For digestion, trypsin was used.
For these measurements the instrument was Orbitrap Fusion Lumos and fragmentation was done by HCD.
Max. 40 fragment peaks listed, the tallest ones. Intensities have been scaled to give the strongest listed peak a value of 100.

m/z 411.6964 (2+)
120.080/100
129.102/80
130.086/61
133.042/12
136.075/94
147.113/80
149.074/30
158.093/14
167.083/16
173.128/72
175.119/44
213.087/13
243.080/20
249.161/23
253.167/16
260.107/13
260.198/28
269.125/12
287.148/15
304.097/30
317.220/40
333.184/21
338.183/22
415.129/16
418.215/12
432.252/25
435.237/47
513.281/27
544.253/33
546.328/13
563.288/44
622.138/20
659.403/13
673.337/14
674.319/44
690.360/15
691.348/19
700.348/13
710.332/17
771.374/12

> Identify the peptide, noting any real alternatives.
1. MQMDGLK | 0.99

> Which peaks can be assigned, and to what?
147.113 = y1; 260.198 = y2; 317.220 = y3; 432.252 = y4; 563.288 = y5; 691.348 = y6; 260.107 = b2; 129.102 = y1-H2O; 130.086 = y1-NH3; 673.337 = y6-H2O; 674.319 = y6-NH3; 243.080 = b2-NH3; 304.097 = int(MDG)

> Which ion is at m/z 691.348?
m/z 691.348, ion y6, the last 6 residues (QMDGLK), charge 1+.

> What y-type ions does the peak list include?
y1, y2, y3, y4, y5 and y6.